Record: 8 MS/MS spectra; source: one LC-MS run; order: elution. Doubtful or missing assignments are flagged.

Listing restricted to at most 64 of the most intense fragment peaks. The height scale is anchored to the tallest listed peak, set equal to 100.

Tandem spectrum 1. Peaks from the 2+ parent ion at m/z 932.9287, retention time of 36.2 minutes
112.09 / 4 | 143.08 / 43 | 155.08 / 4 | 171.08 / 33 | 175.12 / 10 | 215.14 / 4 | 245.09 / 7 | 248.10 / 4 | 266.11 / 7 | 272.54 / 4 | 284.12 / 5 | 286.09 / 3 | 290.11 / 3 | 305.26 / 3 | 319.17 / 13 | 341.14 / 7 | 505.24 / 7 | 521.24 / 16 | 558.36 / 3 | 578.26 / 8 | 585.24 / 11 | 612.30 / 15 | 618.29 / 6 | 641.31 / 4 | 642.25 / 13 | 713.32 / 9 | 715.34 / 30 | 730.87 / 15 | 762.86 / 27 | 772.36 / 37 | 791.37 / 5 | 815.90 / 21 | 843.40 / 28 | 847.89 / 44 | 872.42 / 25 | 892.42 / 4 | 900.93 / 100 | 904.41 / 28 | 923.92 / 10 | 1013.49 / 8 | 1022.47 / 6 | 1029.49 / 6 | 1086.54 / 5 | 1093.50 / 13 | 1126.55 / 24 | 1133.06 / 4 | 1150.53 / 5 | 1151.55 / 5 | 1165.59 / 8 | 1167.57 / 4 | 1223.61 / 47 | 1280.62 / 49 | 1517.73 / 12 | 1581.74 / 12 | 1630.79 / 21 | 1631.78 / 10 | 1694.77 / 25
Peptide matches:
1. GP[Oxidation]P[Oxidation]GPM[Oxidation]GPP[Oxidation]GLAGPP[Oxidation]GESGR (confidence 0.55)
2. GP[Oxidation]P[Oxidation]GP[Oxidation]MGPP[Oxidation]GLAGPP[Oxidation]GESGR (confidence 0.15)
Peak annotations under the best match: 112.09 -> imm. R-NH3; 143.08 -> a2; 155.08 -> internal GP; 171.08 -> b2; 175.12 -> y1; 245.09 -> internal PM[Oxidation]; 266.11 -> b3-H2O; 284.12 -> b3; 319.17 -> y3; 341.14 -> b4; 505.24 -> y5; 521.24 -> b6-CH4SO; 578.26 -> b7-CH4SO; 585.24 -> b6; 612.30 -> y13^2; 618.29 -> y6; 642.25 -> b7; 715.34 -> y7; 762.86 -> y16^2; 772.36 -> y8; 791.37 -> y17^2; 843.40 -> y9; 847.89 -> y18^2; 872.42 -> y19-CH4SO^2; 900.93 -> p-CH4SO^2; 904.41 -> y19^2; 923.92 -> p-H2O^2; 1013.49 -> y11; 1022.47 -> b11; 1093.50 -> b12; 1126.55 -> y12; 1150.53 -> b13; 1223.61 -> y13; 1280.62 -> y14; 1517.73 -> y17-CH4SO; 1581.74 -> y17; 1630.79 -> y18-CH4SO; 1694.77 -> y18

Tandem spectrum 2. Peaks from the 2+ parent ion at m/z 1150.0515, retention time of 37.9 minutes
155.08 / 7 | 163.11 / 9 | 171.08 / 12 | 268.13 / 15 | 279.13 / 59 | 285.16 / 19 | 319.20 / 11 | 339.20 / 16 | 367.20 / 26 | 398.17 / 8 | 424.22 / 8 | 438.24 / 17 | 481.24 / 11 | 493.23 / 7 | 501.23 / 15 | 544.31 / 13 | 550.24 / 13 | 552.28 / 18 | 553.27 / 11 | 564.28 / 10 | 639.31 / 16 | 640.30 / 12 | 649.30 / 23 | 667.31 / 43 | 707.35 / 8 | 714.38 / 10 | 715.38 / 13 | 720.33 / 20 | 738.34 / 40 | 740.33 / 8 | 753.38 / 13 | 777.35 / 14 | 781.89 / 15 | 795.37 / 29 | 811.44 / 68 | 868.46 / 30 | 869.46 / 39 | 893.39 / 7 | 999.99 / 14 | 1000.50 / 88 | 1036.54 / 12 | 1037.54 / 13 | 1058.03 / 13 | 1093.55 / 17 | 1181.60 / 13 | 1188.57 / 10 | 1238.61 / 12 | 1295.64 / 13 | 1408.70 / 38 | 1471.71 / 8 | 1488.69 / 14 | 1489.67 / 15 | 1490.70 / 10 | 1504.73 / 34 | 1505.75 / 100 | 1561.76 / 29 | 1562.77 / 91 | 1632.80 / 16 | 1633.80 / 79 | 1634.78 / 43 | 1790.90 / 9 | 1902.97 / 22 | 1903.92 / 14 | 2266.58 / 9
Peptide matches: no reliable match

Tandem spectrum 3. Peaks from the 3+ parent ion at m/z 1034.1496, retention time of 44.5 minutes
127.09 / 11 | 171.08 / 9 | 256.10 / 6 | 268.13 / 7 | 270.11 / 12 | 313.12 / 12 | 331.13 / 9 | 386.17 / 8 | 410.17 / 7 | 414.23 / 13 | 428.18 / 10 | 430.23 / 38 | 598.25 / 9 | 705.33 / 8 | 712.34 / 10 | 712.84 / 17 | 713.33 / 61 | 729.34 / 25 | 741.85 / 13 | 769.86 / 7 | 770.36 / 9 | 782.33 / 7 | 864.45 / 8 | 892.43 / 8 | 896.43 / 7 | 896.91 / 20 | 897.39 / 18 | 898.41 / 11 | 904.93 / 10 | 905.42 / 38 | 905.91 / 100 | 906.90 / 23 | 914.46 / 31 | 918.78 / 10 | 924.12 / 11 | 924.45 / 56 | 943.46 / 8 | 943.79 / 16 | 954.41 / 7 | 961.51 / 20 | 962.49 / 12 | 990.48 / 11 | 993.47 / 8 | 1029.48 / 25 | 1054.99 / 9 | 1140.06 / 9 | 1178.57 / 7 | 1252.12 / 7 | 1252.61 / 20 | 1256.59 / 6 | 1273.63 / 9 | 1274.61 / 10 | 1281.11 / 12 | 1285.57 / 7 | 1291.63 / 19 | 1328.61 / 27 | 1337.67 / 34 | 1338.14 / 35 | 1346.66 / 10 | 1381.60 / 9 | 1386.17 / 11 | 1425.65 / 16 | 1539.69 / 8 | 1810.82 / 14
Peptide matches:
1. GDTGPP[Oxidation]GPQGLQGLP[Oxidation]GTGGPP[Oxidation]GENGKP[Oxidation]GEP[Oxidation]GP[Oxidation]K (confidence 0.35)
Peak annotations: 256.10 -> b3-H2O; 268.13 -> internal GPP[Oxidation]; 313.12 -> b4-H2O; 331.13 -> b4; 386.17 -> internal P[Oxidation]GTGG; 410.17 -> b5-H2O; 428.18 -> b5; 430.23 -> y4; 598.25 -> b7; 712.84 -> y14^2; 729.34 -> y7; 769.86 -> y16^2; 770.36 -> y16^2 isotope; 896.91 -> y19-NH3^2; 905.42 -> y19^2; 914.46 -> y9; 990.48 -> y21^2; 993.47 -> b11; 1252.12 -> y26^2; 1273.63 -> b14-H2O; 1274.61 -> b14-NH3; 1291.63 -> b14

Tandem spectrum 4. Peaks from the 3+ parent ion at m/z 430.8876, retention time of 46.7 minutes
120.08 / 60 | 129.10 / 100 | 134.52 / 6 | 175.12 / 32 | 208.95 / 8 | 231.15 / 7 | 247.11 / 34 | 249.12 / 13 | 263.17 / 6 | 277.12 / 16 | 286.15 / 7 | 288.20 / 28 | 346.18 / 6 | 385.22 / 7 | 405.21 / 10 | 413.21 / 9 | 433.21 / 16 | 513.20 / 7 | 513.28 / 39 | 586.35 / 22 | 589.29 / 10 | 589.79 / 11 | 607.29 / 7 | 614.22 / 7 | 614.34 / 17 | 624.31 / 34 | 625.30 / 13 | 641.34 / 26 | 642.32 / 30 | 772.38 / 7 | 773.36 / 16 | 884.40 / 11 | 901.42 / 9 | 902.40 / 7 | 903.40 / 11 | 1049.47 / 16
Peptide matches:
1. IKFEMEQN[Ammonia-loss]LR (confidence 0.60)
2. IKFEMEQ[Ammonia-loss]NLR (confidence 0.15)
Peak annotations under the best match: 120.08 -> imm. F; 175.12 -> y1; 249.12 -> internal FE-CO; 277.12 -> internal FE; 288.20 -> y2; 385.22 -> y3; 405.21 -> internal KFE; 513.28 -> y4; 589.29 -> y9^2; 589.79 -> y9^2 isotope; 624.31 -> y5-H2O; 625.30 -> y5-NH3; 642.32 -> y5; 773.36 -> y6; 884.40 -> y7-H2O; 902.40 -> y7; 1049.47 -> y8

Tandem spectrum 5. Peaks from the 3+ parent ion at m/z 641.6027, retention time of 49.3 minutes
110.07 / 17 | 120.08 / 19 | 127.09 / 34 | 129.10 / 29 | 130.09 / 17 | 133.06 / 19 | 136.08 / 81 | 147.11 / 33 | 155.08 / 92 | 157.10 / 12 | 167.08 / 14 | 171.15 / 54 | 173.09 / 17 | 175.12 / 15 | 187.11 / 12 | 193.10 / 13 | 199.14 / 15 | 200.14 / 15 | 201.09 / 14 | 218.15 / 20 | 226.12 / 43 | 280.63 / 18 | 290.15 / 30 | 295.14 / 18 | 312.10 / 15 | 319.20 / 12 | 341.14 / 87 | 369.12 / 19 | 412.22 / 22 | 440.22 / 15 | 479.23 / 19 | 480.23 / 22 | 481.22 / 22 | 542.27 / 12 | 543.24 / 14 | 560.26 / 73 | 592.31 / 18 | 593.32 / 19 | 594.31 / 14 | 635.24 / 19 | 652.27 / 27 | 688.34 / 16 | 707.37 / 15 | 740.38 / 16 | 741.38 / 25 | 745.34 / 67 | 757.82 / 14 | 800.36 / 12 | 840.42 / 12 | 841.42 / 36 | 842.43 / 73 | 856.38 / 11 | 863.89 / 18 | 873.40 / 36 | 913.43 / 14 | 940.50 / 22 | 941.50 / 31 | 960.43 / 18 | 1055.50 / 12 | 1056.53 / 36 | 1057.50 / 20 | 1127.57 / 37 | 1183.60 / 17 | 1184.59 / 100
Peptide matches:
1. C[Pyro-carbamidomethyl]APGYYGNPSQGQPC[Carbamidomethyl]QR (confidence 0.70)
Peak annotations: 136.08 -> imm. Y; 175.12 -> y1; 226.12 -> internal APG; 280.63 -> y4^2; 312.10 -> b3; 369.12 -> b4; 543.24 -> y4-NH3; 560.26 -> y4; 652.27 -> internal PGYYGN; 745.34 -> y6; 856.38 -> y7-NH3; 873.40 -> y7; 960.43 -> y8; 1057.50 -> y9

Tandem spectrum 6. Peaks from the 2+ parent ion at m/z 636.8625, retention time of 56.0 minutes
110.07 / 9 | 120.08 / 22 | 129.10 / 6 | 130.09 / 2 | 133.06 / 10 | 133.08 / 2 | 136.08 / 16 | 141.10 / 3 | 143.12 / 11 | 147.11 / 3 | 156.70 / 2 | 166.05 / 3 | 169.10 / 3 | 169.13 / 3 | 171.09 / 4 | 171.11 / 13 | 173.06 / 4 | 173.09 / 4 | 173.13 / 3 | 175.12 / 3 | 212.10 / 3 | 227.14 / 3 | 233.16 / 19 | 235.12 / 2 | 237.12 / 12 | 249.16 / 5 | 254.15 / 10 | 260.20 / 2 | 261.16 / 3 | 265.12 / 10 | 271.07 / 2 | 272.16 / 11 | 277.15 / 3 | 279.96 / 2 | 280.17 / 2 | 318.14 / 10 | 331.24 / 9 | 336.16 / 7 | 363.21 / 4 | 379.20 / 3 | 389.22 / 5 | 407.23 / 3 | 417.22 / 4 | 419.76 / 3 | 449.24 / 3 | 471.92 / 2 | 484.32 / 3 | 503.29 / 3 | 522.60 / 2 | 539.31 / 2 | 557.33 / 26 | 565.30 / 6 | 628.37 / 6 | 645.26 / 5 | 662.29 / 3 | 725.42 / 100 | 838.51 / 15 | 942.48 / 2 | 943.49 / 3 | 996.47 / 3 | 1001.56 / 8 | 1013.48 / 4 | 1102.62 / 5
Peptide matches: none found

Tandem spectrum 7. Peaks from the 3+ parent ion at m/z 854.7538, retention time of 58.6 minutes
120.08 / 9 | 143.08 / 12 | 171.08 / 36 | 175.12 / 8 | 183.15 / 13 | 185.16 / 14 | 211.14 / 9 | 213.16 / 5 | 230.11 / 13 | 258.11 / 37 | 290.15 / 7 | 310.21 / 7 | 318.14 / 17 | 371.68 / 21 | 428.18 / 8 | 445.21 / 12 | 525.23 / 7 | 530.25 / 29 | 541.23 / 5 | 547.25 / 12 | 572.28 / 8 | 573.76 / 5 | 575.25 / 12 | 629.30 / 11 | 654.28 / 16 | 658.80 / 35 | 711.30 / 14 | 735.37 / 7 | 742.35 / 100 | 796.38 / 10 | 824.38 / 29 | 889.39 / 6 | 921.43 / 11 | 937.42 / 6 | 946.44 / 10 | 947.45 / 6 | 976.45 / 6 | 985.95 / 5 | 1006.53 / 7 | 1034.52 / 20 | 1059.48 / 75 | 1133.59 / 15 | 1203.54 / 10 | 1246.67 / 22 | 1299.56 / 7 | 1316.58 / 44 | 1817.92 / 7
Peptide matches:
1. IVPLP[Oxidation]GP[Oxidation]P[Oxidation]GAEGLP[Oxidation]GSP[Oxidation]GFP[Oxidation]GPQGDR (confidence 0.55)
2. IVP[Oxidation]LP[Oxidation]GPP[Oxidation]GAEGLP[Oxidation]GSP[Oxidation]GFP[Oxidation]GPQGDR (confidence 0.10)
Peak annotations under the best match: 120.08 -> imm. F; 143.08 -> internal P[Oxidation]G-CO; 171.08 -> internal P[Oxidation]G; 175.12 -> y1; 183.15 -> internal PL-CO; 185.16 -> a2; 211.14 -> internal PL; 213.16 -> b2; 258.11 -> internal GAE; 290.15 -> y2; 310.21 -> b3; 318.14 -> internal P[Oxidation]GF; 371.68 -> y7^2; 428.18 -> internal P[Oxidation]GAEG; 445.21 -> y8^2; 525.23 -> internal P[Oxidation]GP[Oxidation]P[Oxidation]GA; 530.25 -> y10^2; 572.28 -> y5; 573.76 -> y11^2; 575.25 -> internal P[Oxidation]GSP[Oxidation]GF; 629.30 -> y6; 658.80 -> y13^2; 742.35 -> y7; 946.44 -> y9; 976.45 -> y20-H2O^2; 1059.48 -> y10; 1133.59 -> b12; 1203.54 -> y12; 1246.67 -> b13; 1299.56 -> y13-NH3; 1316.58 -> y13

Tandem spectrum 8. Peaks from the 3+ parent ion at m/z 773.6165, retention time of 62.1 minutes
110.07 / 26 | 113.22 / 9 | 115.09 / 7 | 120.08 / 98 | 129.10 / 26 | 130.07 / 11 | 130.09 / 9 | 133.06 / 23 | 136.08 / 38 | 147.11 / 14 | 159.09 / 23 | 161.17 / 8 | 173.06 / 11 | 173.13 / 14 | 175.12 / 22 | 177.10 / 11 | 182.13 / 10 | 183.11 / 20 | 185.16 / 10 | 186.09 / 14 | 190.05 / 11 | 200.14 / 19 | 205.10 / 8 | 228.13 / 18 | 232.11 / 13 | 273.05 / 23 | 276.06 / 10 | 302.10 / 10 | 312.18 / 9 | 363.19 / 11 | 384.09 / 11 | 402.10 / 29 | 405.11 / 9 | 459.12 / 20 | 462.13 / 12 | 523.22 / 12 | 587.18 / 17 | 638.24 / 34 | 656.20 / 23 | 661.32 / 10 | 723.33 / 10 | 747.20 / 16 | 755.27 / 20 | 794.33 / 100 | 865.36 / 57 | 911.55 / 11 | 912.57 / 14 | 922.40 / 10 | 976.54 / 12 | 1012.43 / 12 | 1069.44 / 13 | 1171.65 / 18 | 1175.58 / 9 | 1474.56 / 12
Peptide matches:
1. C[Pyro-carbamidomethyl]EEGQC[Carbamidomethyl]VC[Carbamidomethyl]DEGFAGVDC[Carbamidomethyl]SEK (confidence 0.75)
Peak annotations: 120.08 -> imm. F; 129.10 -> y1-H2O; 130.07 -> y2-NH3^2; 130.09 -> y1-NH3; 147.11 -> y1; 177.10 -> internal GF-CO; 205.10 -> internal GF; 228.13 -> internal AGV; 273.05 -> b2; 276.06 -> internal C[Carbamidomethyl]D; 363.19 -> y3; 384.09 -> b3-H2O; 402.10 -> b3; 459.12 -> b4; 462.13 -> internal C[Carbamidomethyl]DEG; 523.22 -> y4; 587.18 -> b5; 638.24 -> y5; 747.20 -> b6; 794.33 -> y7; 865.36 -> y8; 1012.43 -> y9; 1069.44 -> y10

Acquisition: Sample from Homo sapiens. Kidney biopsies from children and adults with idiopathic nephrotic syndrome, classified as minimal change disease or focal segmental glomerulosclerosis across three age groups, were laser-microdissected into glomeruli and tubulointerstitium and analysed by label-free proteomics. The aim was to find proteomic patterns related to histological pattern and age. Conditions of this sample: material: laser-microdissected kidney biopsy tissue (FFPE); clinical group: idiopathic nephrotic syndrome. Proteolysis was carried out with trypsin. Data were collected with HCD fragmentation on Orbitrap Exploris 480.